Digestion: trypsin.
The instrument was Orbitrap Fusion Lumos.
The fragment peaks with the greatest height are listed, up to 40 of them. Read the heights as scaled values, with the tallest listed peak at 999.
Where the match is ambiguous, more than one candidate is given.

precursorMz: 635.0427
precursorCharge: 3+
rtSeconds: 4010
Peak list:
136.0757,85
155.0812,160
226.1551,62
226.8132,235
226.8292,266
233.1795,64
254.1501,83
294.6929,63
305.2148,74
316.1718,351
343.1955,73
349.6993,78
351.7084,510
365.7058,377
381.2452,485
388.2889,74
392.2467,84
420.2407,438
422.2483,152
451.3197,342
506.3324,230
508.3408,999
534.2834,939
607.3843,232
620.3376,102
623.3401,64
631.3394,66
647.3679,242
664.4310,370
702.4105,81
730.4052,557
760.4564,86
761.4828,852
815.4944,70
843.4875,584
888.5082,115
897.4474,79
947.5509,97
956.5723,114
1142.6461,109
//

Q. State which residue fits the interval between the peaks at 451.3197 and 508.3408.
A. Observed 57.0211, residue mass 57.0215, matched to glycine (G).

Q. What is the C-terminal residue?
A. K, that is, lysine.

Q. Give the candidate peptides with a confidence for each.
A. [+304.2071]-N[+0.9840]NPVLIGEPGVGK[+304.2071]
How sure: very strong, 98%

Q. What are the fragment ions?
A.
- int(PG), 155.0812
- int(PGV), 254.1501
- tag ion, 305.2148
- y5²⁺, 381.2452
- a1, 392.2467
- b1, 420.2407
- y1, 451.3197
- y2, 508.3408
- b2, 534.2834
- b3, 631.3394
- y4, 664.4310
- a4, 702.4105
- b4, 730.4052
- y5, 761.4828
- a5, 815.4944
- b5, 843.4875
- y7, 947.5509
- b6, 956.5723
- b8, 1142.6461

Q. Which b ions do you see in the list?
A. b1, b2, b3, b4, b5, b6 and b8.

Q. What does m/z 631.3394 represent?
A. The ion b3 accounts for m/z 631.3394: the first 3 residues (NNP), charge 1+.

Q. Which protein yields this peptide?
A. Chaperone protein ClpB (clpB, Q6MIV0), residues 196 to 208.